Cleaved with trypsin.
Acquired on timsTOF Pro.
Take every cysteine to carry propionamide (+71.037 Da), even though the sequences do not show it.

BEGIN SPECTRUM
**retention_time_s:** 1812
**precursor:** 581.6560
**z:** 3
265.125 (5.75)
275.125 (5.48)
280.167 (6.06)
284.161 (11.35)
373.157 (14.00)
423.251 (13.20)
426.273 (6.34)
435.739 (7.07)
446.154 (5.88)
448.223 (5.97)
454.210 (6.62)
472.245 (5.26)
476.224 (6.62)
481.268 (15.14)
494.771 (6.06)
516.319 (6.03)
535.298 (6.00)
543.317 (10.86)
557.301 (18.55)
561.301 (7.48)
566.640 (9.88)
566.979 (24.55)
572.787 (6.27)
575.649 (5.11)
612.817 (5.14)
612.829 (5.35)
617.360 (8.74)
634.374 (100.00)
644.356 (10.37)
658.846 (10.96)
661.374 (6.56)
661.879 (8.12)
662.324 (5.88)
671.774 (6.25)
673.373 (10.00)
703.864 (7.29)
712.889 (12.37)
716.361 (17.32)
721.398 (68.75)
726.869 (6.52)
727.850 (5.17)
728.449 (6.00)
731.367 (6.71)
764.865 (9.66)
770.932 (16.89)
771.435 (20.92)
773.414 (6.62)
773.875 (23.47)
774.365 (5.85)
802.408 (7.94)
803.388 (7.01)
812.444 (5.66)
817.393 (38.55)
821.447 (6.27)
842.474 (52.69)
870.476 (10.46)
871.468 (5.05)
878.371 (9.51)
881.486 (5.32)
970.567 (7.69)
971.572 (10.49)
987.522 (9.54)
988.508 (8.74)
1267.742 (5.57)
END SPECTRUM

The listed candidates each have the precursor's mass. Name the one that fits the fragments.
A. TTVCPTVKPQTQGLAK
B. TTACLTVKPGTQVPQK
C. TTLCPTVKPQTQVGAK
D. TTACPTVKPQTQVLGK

TTVCPTVKPQTQGLAK (A). Number of matched b and y ions: 10 for A, 3 for B, 2 for C and 2 for D.

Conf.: very high
Peak identities:
| m/z | ion |
|---|---|
| 284.161 | b3-H2O |
| 373.157 | internal CPT |
| 426.273 | internal PTVK |
| 448.223 | a4 |
| 476.224 | b4 |
| 481.268 | y13(3+) |
| 516.319 | y5 |
| 575.649 | precursor-H2O(3+) |
| 617.360 | y6 |
| 634.374 | y12(2+) |
| 712.889 | y13-NH3(2+) |
| 721.398 | y13(2+) |
| 770.932 | y14(2+) |
| 771.435 | y14(2+) isotope |
| 812.444 | y15-H2O(2+) |
| 821.447 | y15(2+) |
| 842.474 | y8 |
| 970.567 | y9 |
| 1267.742 | y12 |